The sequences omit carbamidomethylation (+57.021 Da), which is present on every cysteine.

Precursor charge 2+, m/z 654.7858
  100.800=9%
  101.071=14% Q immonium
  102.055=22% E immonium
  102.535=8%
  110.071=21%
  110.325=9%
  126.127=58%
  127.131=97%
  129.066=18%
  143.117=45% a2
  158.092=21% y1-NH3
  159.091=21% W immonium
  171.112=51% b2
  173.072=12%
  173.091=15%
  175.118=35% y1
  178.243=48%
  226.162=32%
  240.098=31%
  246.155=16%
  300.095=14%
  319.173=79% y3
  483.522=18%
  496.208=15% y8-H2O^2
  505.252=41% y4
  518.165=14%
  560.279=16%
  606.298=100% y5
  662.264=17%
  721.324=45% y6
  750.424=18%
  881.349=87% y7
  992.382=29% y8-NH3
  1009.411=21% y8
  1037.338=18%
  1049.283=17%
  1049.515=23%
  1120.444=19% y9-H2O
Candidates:
1. VAEQCDTWSGR [99%]
Modified residues: only the fixed ones
Formula: C53H81N17O20S
Mass error: +0.5 ppm
From protein: DUF885 domain-containing protein (KCV87_13425, A0AA45LBG7)
Position in protein: 162-172
Observed mass: 1307.557 Da
Stretches of unproven order: V1-A2, S9-G10

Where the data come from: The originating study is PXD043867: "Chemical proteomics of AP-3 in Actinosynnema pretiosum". The sample analysed here came from Actinosynnema pretiosum. Mycelial lysate incubated with probe, UV 365 nm crosslinking, click to biotin-azide, streptavidin enrichment, on-bead trypsin digestion, TMT 126 (dead-YNE) / 127 (QG-YNE) labelling; nanoLC PepMap C18, Orbitrap Fusion Lumos. Sample conditions: strain: ATCC 31280; material: mycelium cell lysate; genotype: wild type; extract: photoaffinity probe pull-down, streptavidin enrichment; tmt mix: dead-YNE control probe (126) and QG-YNE AP-3 probe (127). Digestion of the proteins employed trypsin. Measured on Orbitrap Fusion Lumos (HCD).